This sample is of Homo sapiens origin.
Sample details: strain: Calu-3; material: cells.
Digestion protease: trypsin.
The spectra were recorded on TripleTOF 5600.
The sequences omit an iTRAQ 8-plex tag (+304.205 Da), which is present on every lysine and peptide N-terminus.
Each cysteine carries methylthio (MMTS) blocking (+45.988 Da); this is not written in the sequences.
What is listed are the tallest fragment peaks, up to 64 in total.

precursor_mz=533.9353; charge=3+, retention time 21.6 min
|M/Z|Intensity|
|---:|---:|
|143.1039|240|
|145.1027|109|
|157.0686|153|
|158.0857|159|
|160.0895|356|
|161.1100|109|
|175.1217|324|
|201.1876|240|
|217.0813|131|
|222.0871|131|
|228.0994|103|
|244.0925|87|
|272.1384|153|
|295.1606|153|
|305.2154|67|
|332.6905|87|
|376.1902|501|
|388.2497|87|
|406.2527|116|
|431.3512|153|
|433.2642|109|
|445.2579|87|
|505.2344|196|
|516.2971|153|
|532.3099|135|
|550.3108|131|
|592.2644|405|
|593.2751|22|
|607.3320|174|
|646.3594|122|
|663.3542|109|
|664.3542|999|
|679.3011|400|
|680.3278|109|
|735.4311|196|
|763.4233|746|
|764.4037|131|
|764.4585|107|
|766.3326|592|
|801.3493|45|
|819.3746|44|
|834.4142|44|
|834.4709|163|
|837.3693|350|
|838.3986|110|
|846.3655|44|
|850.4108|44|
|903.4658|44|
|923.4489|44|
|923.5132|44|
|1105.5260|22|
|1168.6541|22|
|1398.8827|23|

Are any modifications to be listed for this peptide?
Modifications to report: none.

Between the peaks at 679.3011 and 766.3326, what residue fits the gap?
A difference of 87.0315 is observed; it matches serine (S), residue mass 87.0320.

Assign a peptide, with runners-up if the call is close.
TGSGGVASSSESNR
Conf.: secure

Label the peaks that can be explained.
664.3542 [b5+]; 763.4233 [b6+]; 766.3326 [y7+]; 376.1902 [y3+]; 592.2644 [y5+]; 679.3011 [y6+]; 837.3693 [y8+]; 175.1217 [y1+]; 735.4311 [a6+]; 505.2344 [y4+]; 607.3320 [b4+]; 834.4709 [b7+]; 272.1384 [y2-NH3+]; 532.3099 [b3-H2O+]; 217.0813 [int(SE)]; 550.3108 [b3+]; 406.2527 [b1+]; 903.4658 [b8-H2O+]

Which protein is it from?
Splicing factor 3A subunit 2 (SF3A2, Q15428), residues 11 to 24.